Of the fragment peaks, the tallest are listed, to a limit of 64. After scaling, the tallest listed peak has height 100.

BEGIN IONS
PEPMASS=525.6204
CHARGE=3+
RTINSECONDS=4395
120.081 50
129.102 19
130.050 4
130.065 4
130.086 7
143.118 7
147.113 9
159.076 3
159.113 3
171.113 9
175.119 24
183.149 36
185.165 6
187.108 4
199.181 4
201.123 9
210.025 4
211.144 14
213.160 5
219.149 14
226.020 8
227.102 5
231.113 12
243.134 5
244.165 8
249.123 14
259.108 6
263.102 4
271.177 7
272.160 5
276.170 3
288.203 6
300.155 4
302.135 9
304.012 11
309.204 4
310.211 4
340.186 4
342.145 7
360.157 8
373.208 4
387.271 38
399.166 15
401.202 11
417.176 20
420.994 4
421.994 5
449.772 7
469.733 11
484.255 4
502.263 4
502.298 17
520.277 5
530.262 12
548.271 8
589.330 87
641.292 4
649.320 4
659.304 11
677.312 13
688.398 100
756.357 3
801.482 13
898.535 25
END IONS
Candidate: EFTGLEPIVSDVIR - very strong
Modifications: none
Chemical formula: C71H115N17O23
Calculated mass: 1573.8352 Da
Explained intensity: 77%
Bonds covered: 9 of 13
Source protein: Cochlin (COCH, O43405)
Position in protein: 526-539
Observed mass: 1573.839 Da
Explained peaks: {"688.398": "y6", "589.330": "y5", "120.081": "imm(F)", "387.271": "y3", "183.149": "internal PI-CO", "898.535": "y8", "175.119": "y1", "417.176": "b4-H2O", "502.298": "y4", "211.144": "internal PI", "249.123": "a2", "677.312": "b6", "801.482": "y7", "530.262": "b5-H2O", "401.202": "internal TGLE", "659.304": "b6-H2O", "171.113": "internal GL", "302.135": "internal VSD", "548.271": "b5", "360.157": "b3-H2O", "449.772": "y8^2", "271.177": "y2-NH3", "143.118": "internal GL-CO", "259.108": "b2-H2O", "185.165": "internal IV-CO", "288.203": "y2", "272.160": "internal TGL", "243.134": "internal LE", "227.102": "internal EP", "213.160": "internal IV", "520.277": "a5", "300.155": "internal GLE", "187.108": "internal VS", "649.320": "a6", "310.211": "internal PIV", "340.186": "internal LEP", "159.113": "internal VS-CO", "159.076": "internal TG", "756.357": "b7-H2O"}

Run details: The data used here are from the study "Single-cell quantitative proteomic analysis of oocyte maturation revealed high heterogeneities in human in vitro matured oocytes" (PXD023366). Sample source (organism): Homo sapiens. Experimental condition: material: oocyte (single cell); time: metaphase II; treatment: in vivo maturation. The enzyme used for digestion was trypsin. Fragment spectra were generated by HCD and measured on Q Exactive HF.